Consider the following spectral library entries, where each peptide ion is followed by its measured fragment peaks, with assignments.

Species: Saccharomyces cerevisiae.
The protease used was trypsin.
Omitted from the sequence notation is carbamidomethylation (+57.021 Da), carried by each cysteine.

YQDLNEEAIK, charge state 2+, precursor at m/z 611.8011
121.086 42
129.102 101 y(1)-H2O
135.998 50
136.063 55
136.075 999 imm Y
147.044 64
147.113 79 y(1)
148.390 58
152.575 43
153.365 61
159.150 58
169.704 54
181.097 527
183.149 68
218.802 71
244.092 65 internal-QD
275.103 138 b(2)-NH3
292.129 128 b(2)
331.233 102 y(3)
407.155 141 b(3)
444.171 91 internal-NEEA
460.277 103 y(4)
589.305 122
672.283 82
698.763 64
703.361 204 y(6)
816.238 63
816.438 68 y(7)
931.472 780 y(8)
1042.506 318 y(9)-NH3
1059.516 103
Confidence: 99%

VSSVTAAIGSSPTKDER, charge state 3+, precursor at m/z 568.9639
159.113 182 a(2)
173.092 191 internal-TA
173.130 197
179.665 196
180.586 150
187.108 340 b(2)
191.728 173
197.773 159
233.694 190
256.130 259 b(3)-H2O
304.161 536 y(2)
347.512 177
355.449 201
545.286 254 b(6)
551.301 218
716.383 211 y(14)++
745.389 267 y(6)
803.413 253 y(16)++
976.474 999 y(9)
1089.546 374 y(10)
1393.154 233
Confidence: 99%

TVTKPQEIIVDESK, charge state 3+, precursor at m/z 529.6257
136.076 360
144.066 25
147.113 82 y(1)
147.208 18
155.118 26
157.061 24
157.097 16
173.129 999 a(2)
175.119 48
185.093 18
185.165 23
187.072 22
189.087 28
195.077 20
198.124 31 internal-PQ-CO
199.182 29
201.123 152 b(2)
204.135 35
207.112 27
212.140 53 internal-TK-H2O
213.088 39
216.135 35 y(2)-H2O
222.124 47
223.107 21
226.119 97 internal-PQ
230.150 120 internal-TK
231.099 20 y(4)-NH3++
233.092 58
234.145 166 y(2)
249.158 21
250.119 59
251.103 121
258.144 20
260.197 37
270.122 25
274.188 101
279.099 63
288.134 30
288.204 90
315.715 21
324.118 39
332.111 23 internal-DES
335.178 34
342.132 46
345.179 70 y(3)-H2O
355.163 116 internal-PQE
360.144 51
363.189 60 y(3)
364.166 45
372.698 23
413.220 21
440.251 35 b(8)-H2O++
453.879 21
457.218 35
468.248 85 internal-PQEI
478.218 142 y(4)
479.214 23
497.734 39
512.232 28
514.254 22
551.272 19
570.794 35 y(10)-NH3++
571.302 58
577.288 250 y(5)
579.311 276 y(10)++
581.333 39 internal-PQEII
584.307 59
599.271 37
601.281 25
643.355 33 y(11)++
662.316 57
668.348 25
680.394 24
690.374 249 y(6)
693.883 78 y(12)++
697.397 28
721.284 37
744.395 94
745.363 32
766.418 40 b(7)-H2O
776.361 64
779.278 86
780.283 179
781.276 68
784.428 102 b(7)
785.278 26
795.442 38
803.457 112 y(7)
894.307 60
895.311 180
897.510 52 b(8)
914.475 27
932.504 131 y(8)
1043.543 31 y(9)-NH3
1060.564 35 y(9)
1139.621 27 y(10)-H2O
1157.617 416 y(10)
Confidence: 99%